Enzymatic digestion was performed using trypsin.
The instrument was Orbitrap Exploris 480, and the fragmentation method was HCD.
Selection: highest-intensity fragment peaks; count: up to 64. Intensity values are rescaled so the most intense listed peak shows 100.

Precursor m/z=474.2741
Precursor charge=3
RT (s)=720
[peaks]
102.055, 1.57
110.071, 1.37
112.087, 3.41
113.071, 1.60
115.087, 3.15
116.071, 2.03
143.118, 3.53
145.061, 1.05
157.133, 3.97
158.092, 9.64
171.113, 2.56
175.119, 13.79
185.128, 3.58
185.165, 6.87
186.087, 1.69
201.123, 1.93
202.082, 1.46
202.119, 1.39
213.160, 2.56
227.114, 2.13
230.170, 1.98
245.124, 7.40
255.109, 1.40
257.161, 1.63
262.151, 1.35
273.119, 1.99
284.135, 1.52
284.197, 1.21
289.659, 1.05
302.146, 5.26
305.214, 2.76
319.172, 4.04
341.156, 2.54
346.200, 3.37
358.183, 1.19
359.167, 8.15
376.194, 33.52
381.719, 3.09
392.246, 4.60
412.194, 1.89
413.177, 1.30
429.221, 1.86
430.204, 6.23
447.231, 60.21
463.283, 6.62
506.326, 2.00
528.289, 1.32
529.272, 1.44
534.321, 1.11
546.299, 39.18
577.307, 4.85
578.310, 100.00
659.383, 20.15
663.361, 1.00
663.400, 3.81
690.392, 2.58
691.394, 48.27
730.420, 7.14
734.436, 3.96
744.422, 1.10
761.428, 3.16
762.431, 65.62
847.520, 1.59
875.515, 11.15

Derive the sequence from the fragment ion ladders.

In neutral form, the 3+ precursor at m/z 474.2741 has a mass of 1419.800 Da.

y series, read from the C-terminus, beginning at water plus a proton (19.018):
y1 175.119: +156.101 = R
y2 262.151: +87.032 = S
y3 319.172: +57.021 = G
y4 376.194: +57.022 = G
y5 447.231: +71.037 = A
y6 546.299: +99.068 = V
y7 659.383: +113.084 = L/I
y8 730.420: +71.037 = A
Difference between MH+ and the last y ion: 690.39 = residues left unassigned

b ions: N-terminus first, starting mass one proton (1.007):
b1 392.246: +391.239 = S with the terminal +304.21
b2 463.283: +71.037 = A
b3 578.310: +115.027 = D
b4 691.394: +113.084 = L/I
b5 762.431: +71.037 = A
b6 875.515: +113.084 = L/I

The assignment is (+304.21)-SADIALVAGGSR, and calculation gives its mass as 1419.801 Da. The steps do not tell L from I, so the letters chosen there are not shown by the ladders.

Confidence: 99%
Peak identities: 112.087 -> immonium R-17, 143.118 -> VA-28 internal, 145.061 -> GS internal, 157.133 -> IA-28 internal, 158.092 -> y1-17, 171.113 -> VA internal, 175.119 -> y1, 185.128 -> IA internal, 185.165 -> LV-28 internal, 186.087 -> AGG internal, 202.082 -> GGS internal, 213.160 -> LV internal, 245.124 -> y2-17, 262.151 -> y2, 273.119 -> AGGS internal, 284.197 -> ALV internal, 302.146 -> y3-17, 305.214 -> tag ion, 319.172 -> y3, 358.183 -> y4-18, 359.167 -> y4-17, 376.194 -> y4, 392.246 -> b1, 429.221 -> y5-18, 430.204 -> y5-17, 447.231 -> y5, 463.283 -> b2, 528.289 -> y6-18, 529.272 -> y6-17, 546.299 -> y6, 578.310 -> b3, 659.383 -> y7, 663.400 -> a4, 691.394 -> b4, 730.420 -> y8, 734.436 -> a5, 744.422 -> b5-18, 762.431 -> b5, 847.520 -> a6, 875.515 -> b6